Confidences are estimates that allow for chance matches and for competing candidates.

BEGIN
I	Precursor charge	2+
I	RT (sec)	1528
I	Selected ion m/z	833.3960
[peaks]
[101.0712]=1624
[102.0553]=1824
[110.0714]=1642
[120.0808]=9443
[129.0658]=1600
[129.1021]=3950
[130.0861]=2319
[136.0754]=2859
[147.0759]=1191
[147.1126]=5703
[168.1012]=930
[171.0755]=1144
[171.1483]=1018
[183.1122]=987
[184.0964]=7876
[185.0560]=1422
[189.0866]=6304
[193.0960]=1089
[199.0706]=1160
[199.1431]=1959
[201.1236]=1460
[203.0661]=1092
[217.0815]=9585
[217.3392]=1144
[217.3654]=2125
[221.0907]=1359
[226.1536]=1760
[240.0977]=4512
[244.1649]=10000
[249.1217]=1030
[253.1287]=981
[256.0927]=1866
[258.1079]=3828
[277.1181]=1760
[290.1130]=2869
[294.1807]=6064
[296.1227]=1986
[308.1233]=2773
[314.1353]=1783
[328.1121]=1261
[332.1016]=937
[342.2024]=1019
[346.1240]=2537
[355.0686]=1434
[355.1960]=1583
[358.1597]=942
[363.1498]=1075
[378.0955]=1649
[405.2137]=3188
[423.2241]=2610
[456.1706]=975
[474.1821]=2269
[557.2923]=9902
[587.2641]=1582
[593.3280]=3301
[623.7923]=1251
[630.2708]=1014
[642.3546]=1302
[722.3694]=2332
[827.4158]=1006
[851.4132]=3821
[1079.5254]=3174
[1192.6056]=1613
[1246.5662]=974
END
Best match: SEEQLK(succ)EEGIEFK (prob. 0.99)
Calculated monoisotopic mass: 1664.7781 Da
Mass error: -0.4 ppm
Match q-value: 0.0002
Species: Mus musculus
Order not fixed by the main ion series: S1-E2, G9-I10
Identified fragments: imm Q 101.0712, imm E 102.0553, imm F 120.0808, y_1-H2O 129.1021, y_1-NH3 130.0861, y_1 147.1126, a_2 189.0866, b_2-H2O 199.0706, b_2 217.0815, EQ-H2O internal 240.0977, EF-CO internal 249.1217, EQ internal 258.1079, EF internal 277.1181, y_2 294.1807, b_3-H2O 328.1121, LK(succ) internal 342.2024, b_3 346.1240, K(succ)E internal 358.1597, y_3-H2O 405.2137, y_3 423.2241, b_4-H2O 456.1706, b_4 474.1821, b_5 587.2641, y_5 593.3280, y_6 722.3694, y_7 851.4132, y_8 1079.5254, y_9 1192.6056

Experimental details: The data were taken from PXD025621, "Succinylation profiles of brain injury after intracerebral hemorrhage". Organism(s): Mus musculus. The study asks how lysine succinylation of brain proteins changes after intracerebral hemorrhage in mice. Hemorrhage was induced by collagenase injection into the left striatum, with saline-injected sham controls. Brain tissue was taken 3 days later for label-free quantitative succinylproteomics, with three biological replicates per group. Experimental condition: strain: C57BL/6; material: brain tissue; treatment: sham (saline injection); time: 3 days after surgery; extract: succinyllysine-enriched peptides. Digestion: trypsin. The instrument was Q Exactive HF, and the fragmentation method was HCD.